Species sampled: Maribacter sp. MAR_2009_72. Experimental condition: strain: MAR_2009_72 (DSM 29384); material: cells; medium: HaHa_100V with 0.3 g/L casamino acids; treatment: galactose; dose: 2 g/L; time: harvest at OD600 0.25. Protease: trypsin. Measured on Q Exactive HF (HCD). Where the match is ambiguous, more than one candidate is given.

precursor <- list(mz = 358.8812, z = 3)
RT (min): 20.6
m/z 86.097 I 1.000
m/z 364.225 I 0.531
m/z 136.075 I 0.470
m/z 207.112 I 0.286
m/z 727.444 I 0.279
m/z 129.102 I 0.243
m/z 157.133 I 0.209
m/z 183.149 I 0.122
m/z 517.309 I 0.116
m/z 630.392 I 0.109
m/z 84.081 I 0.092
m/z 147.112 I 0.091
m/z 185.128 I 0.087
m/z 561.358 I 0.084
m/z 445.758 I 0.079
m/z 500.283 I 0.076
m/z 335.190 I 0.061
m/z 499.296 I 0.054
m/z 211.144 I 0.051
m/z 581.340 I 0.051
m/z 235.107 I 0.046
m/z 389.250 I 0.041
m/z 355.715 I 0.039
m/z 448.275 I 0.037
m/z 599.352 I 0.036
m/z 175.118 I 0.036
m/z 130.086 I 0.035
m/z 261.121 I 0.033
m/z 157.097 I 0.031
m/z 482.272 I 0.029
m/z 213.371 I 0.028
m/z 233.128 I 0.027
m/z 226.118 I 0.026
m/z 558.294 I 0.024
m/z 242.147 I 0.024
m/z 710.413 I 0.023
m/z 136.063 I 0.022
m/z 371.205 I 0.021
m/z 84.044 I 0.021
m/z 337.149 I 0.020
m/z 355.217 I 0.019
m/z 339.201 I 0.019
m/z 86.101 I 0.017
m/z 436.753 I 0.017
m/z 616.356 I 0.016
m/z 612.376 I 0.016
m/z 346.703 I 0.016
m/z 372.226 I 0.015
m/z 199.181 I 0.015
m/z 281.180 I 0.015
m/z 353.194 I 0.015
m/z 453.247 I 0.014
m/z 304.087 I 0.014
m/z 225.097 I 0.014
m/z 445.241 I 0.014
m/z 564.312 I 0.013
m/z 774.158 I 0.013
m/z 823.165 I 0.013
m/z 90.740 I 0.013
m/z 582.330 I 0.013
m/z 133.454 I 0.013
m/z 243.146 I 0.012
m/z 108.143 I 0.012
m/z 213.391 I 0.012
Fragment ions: 84.044 imm Q-NH3, 84.081 imm K-NH3, 86.097 imm L/I, 129.102 y1-H2O, 130.086 y1-NH3, 136.075 imm Y, 147.112 y1, 157.133 a2, 183.149 internal PI-CO, 185.128 b2, 207.112 internal AY-CO, 211.144 internal PI, 233.128 internal YP-CO, 235.107 internal AY, 242.147 internal IQ, 243.146 internal NK, 261.121 internal YP, 339.201 internal PIQ, 355.715 y6-NH3 2+, 364.225 y6 2+, 371.205 internal QNK, 372.226 y3-NH3, 389.250 y3, 445.241 b4, 445.758 y7 2+, 453.247 internal PIQN, 499.296 y4-H2O, 500.283 y4-NH3, 517.309 y4, 581.340 internal PIQNK, 630.392 y5, 710.413 y6-NH3, 727.444 y6
Top candidate: LAYPIQNKK
Confidence: very high, 99%
Competing matches: none
Molecular formula: C50H83N13O13; Calculated monoisotopic mass: 1073.6233 Da; Bond coverage: 6 of 8; Precursor neutral mass: 1073.622 Da; Order not fixed by the main ion series: L1-A2, N7-K8